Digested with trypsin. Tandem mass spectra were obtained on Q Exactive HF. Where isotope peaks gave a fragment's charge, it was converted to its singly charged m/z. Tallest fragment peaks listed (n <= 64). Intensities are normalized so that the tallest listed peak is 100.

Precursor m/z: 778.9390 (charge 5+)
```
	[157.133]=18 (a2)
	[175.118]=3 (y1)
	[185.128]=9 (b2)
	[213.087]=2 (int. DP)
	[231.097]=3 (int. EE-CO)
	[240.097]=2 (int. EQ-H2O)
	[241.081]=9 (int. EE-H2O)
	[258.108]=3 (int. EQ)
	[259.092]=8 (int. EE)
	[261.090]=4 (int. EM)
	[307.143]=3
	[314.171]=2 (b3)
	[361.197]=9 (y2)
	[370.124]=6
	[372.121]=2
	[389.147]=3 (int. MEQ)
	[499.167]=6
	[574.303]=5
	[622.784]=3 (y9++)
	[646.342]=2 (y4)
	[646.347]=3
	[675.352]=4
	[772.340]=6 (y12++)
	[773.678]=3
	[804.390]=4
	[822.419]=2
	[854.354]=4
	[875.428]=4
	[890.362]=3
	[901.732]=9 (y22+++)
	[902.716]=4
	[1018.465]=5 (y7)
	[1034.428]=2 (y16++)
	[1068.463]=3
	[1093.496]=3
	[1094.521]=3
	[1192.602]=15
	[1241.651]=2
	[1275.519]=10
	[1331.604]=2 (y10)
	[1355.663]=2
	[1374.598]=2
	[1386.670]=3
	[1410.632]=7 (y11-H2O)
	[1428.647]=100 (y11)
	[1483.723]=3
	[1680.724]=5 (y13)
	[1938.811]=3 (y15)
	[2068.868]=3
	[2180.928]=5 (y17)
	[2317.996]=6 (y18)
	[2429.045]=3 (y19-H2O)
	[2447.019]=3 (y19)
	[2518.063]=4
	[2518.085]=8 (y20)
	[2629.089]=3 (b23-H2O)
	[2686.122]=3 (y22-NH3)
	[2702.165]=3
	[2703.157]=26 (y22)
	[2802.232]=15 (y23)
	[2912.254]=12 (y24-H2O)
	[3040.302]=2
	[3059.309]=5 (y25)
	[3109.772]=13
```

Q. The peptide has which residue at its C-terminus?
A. R, arginine.

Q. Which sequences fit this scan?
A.
1. ALEEEEMEQVGQAEHLEEEHDPSPEEQDREWR	99%

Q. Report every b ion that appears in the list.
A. b2 and b3.

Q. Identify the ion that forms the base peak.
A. Assignment for m/z 1428.647: y11, i.e. the last 11 residues (PSPEEQDREWR), charge 1+.

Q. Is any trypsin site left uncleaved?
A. Cleavage was missed after R29, for a total of 1.